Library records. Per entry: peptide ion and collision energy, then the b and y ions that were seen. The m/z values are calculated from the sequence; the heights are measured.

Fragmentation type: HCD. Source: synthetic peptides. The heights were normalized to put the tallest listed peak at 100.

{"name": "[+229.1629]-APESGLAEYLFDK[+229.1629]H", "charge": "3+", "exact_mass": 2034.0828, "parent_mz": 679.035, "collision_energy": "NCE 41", "peak_mz": [156.077,257.171,301.207,314.684,388.219,398.260,444.761,513.335,526.292,527.303,614.335,628.362,671.356,775.430,784.440,855.477,888.514,940.514,984.520,1051.577,1147.583,1180.620,1251.657,1260.667], "RelativeIntensity": [89,25,61,15,21,2,10,61,3,17,10,25,100,36,41,25,15,1,40,6,7,3,2,1], "assignment": ["y1","y2^2+","b1","y3^2+","y4^2+","b2","y5^2+","y2","y6^2+","b3","b4","y3","b5","y4","b6","b7","y5","b13^2+","b8","y6","b9","y7","y8","b10"]}

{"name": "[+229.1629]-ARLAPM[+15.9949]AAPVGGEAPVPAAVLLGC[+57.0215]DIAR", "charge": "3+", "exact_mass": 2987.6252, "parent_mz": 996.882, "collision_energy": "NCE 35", "peak_mz": [175.119,246.156,301.207,359.240,443.263,457.308,474.267,478.781,514.300,562.826,612.360,628.345,634.298,640.871,641.430,669.382,691.319,733.903,769.422,804.403,817.948,867.482,917.487,951.527,956.555,987.046,1016.556,1027.592,1036.580,1087.593,1158.630,1223.713,1255.683,1354.751,1451.804,1466.799,1522.841,1537.836,1708.905,1733.957,1765.927,1962.048], "RelativeIntensity": [8,2,1,13,3,2,2,4,22,5,8,5,3,6,5,7,23,43,40,24,5,12,25,4,4,3,13,15,2,17,12,3,100,9,50,6,8,9,2,3,4,3], "assignment": ["y1","y2","b1","y3","b6^2+","b2","y4","b7^2+","b8^2+","b9^2+","b10^2+","y12^2+","y5","b11^2+","b4","b12^2+","y6","b13^2+","b14^2+","y7","b15^2+","b16^2+","y8","b18^2+","b7","b19^2+","y9","b8","b20^2+","y10","y11","b10","y12","y13","y14","b13","y15","b14","y17","b16","y18","y20"]}

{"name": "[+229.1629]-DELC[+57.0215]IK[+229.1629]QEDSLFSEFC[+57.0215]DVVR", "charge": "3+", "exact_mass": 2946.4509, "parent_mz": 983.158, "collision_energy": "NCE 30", "peak_mz": [175.119,274.187,345.197,373.256,474.240,488.283,587.324,609.352,648.313,673.381,737.902,747.354,795.416,838.932,860.439,895.474,924.424,1011.456,1044.517,1077.045,1101.059,1150.580,1158.525,1181.074,1237.616,1271.609,1288.109,1302.138,1337.643,1358.641,1387.177,1473.668,1602.710,1730.769], "RelativeIntensity": [18,2,12,28,10,2,6,14,3,9,20,6,100,18,6,25,3,13,8,19,5,6,14,9,11,6,30,10,5,37,9,6,4,2], "assignment": ["y1","y2","b1","y3","b2","y4","b3","b6^2+","y5","b7^2+","b8^2+","b4","b9^2+","b10^2+","b5","b11^2+","y7","y8","y15^2+","b14^2+","y16^2+","b15^2+","y9","y17^2+","y18^2+","y10","b17^2+","y19^2+","b18^2+","y11","b19^2+","y12","y13","y14"]}

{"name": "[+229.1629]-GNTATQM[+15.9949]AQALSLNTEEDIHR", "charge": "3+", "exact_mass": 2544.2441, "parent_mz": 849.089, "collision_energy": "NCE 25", "peak_mz": [175.119,312.178,425.262,540.289,563.778,573.319,607.294,663.836,669.331,674.367,699.355,798.374,802.426,899.422,949.461,1013.465,1020.498,1126.549,1148.557,1213.581,1219.594,1326.665,1332.678,1397.702,1525.760], "RelativeIntensity": [17,17,17,8,8,33,17,17,17,25,8,17,42,33,25,75,25,33,17,100,17,42,8,33,8], "assignment": ["y1","y2","y3","y4","y9^2+","b4","y10^2+","y11^2+","y5","b5","y12^2+","y6","b6","y7","b7","y8","b8","y9","b9","y10","b10","y11","b11","y12","y13"]}

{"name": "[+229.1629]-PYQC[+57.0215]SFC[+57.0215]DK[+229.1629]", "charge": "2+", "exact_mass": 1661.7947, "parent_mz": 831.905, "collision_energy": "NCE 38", "peak_mz": [327.223,376.276,490.286,491.303,618.345,651.333,778.376,798.402,865.408,885.434,1012.476,1045.464,1172.507,1173.523,1287.534,1336.586], "RelativeIntensity": [3,100,27,16,30,19,15,12,14,18,7,17,6,11,19,4], "assignment": ["b1","y1","b2","y2","b3","y3","b4","y4","b5","y5","b6","y6","b7","y7","b8","y8"]}

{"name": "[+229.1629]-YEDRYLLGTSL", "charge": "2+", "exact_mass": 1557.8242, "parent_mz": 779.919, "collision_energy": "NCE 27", "peak_mz": [132.102,219.134,320.182,377.203,393.234,478.737,490.287,522.276,535.279,591.821,620.332,637.303,670.856,714.372,766.435,793.404,922.536,1037.563,1069.552,1166.605,1340.705], "RelativeIntensity": [5,51,7,12,25,10,13,42,27,56,21,100,80,95,6,10,72,23,8,22,7], "assignment": ["y1","y2","y3","y4","b1","b5^2+","y5","b2","b6^2+","b7^2+","b8^2+","b3","b9^2+","b10^2+","y7","b4","y8","y9","b6","y10","b9"]}

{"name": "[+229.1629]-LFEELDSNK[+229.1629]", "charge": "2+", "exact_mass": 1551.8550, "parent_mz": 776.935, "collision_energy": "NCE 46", "peak_mz": [343.254,376.276,490.319,577.351,619.365,692.378,748.408,805.462,861.492,934.504,976.519,1063.551,1210.615], "RelativeIntensity": [100,29,55,33,50,10,34,5,6,2,15,3,1], "assignment": ["b1","y1","y2","y3","b3","y4","b4","y5","b5","y6","b6","b7","y8"]}

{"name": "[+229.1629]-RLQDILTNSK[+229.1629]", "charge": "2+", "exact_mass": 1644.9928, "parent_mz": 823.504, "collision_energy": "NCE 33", "peak_mz": [376.276,386.271,463.308,499.355,577.351,627.414,635.869,678.398,742.441,791.482,855.525,904.567,968.609,1069.657,1147.652,1183.700,1260.736], "RelativeIntensity": [23,20,14,3,12,6,1,16,100,20,9,64,6,3,5,5,12], "assignment": ["y1","b1","y2","b2","y3","b3","b9^2+","y4","b4","y5","b5","y6","b6","b7","y8","b8","y9"]}

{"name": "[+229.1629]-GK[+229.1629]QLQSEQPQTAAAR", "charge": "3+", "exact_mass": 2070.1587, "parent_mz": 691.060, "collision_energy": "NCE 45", "peak_mz": [175.119,246.156,287.192,317.193,322.728,357.698,386.758,388.230,443.300,489.278,507.329,550.845,615.366,644.450,679.396,714.389,727.922,772.508,791.951,842.448,885.592,971.490,1013.651,1058.522,1100.683,1186.581,1229.725,1299.665,1427.724], "RelativeIntensity": [81,11,12,18,15,4,72,24,51,25,75,47,79,10,68,100,4,12,6,24,6,7,6,24,3,9,8,6,4], "assignment": ["y1","y2","b1","y3","b2^2+","y7^2+","b3^2+","y4","b4^2+","y5","b5^2+","b6^2+","b7^2+","b2","b8^2+","y7","b9^2+","b3","b10^2+","y8","b4","y9","b5","y10","b6","y11","b7","y12","y13"]}

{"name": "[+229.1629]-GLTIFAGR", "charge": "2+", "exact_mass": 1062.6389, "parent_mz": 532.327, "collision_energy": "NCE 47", "peak_mz": [175.119,232.140,287.192,303.178,400.276,450.246,501.323,563.330,614.407,664.378,761.476,777.462,832.513], "RelativeIntensity": [58,12,29,12,33,14,100,8,51,8,14,3,2], "assignment": ["y1","y2","b1","y3","b2","y4","b3","y5","b4","y6","b5","y7","b6"]}

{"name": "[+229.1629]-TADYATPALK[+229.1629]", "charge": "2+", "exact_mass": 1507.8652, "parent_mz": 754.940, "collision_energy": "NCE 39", "peak_mz": [331.218,376.276,402.255,489.360,517.282,560.397,657.450,680.345,751.382,758.497,829.534,852.430,949.483,992.598,1020.520,1107.625,1133.604,1178.662], "RelativeIntensity": [35,68,19,26,100,5,75,24,31,17,9,26,1,15,8,4,4,4], "assignment": ["b1","y1","b2","y2","b3","y3","y4","b4","b5","y5","y6","b6","b7","y7","b8","y8","b9","y9"]}

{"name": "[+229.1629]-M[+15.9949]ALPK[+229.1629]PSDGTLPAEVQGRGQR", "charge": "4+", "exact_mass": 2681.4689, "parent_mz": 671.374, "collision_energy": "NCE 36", "peak_mz": [175.119,360.199,377.206,400.728,448.243,508.322,549.294,561.327,605.836,657.878,658.380,684.871,708.057,736.913,742.384,745.752,769.431,785.900,793.455,834.427,836.793,942.021,1061.582,1097.581,1153.643], "RelativeIntensity": [25,6,6,50,6,25,19,12,6,19,12,100,56,19,12,19,31,6,25,56,6,6,12,12,6], "assignment": ["y1","y3","b1","y7^2+","b2","b5^2+","y10^2+","b3","y11^2+","b8^2+","b4","y13^2+","y18^3+","b10^2+","y14^2+","y19^3+","y20^3+","y15^2+","b11^2+","y16^2+","b20^3+","b14^2+","y18^2+","y10","y20^2+"]}

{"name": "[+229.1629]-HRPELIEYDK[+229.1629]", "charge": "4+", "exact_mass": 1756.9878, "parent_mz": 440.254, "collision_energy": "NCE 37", "peak_mz": [246.155,250.480,262.169,310.695,327.687,367.229,375.216,376.276,423.238,431.758,448.750,488.301,491.303,523.330,552.822,634.353,654.366,749.426,862.510,975.594,1104.636], "RelativeIntensity": [2,2,3,2,1,2,97,100,9,68,1,55,78,3,81,4,17,8,10,3,3], "assignment": ["y2^2+","b4^3+","b2^2+","b3^2+","y3^2+","b1","b4^2+","y1","b8^3+","b5^2+","y5^2+","b6^2+","y2","b2","b7^2+","b8^2+","y3","b4","b5","b6","b7"]}

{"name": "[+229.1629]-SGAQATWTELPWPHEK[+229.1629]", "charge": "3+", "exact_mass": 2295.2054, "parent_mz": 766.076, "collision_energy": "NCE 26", "peak_mz": [317.202,321.692,370.219,376.276,463.258,505.318,511.785,568.327,632.848,642.377,644.357,683.372,739.430,745.404,776.411,896.454,925.509,931.484,960.976,962.002,1022.562,1032.531,1135.646,1161.574,1264.689,1274.658,1365.736,1557.790], "RelativeIntensity": [2,11,92,22,3,14,81,32,4,16,13,4,100,41,3,5,14,14,6,2,91,9,6,40,3,51,3,10], "assignment": ["b1","y3^2+","y4^2+","y1","y5^2+","y2","y6^2+","y7^2+","y8^2+","y3","b5","y9^2+","y4","b6","y10^2+","b14^2+","y5","b7","b15^2+","y14^2+","y6","b8","y7","b9","y8","b10","y9","b12"]}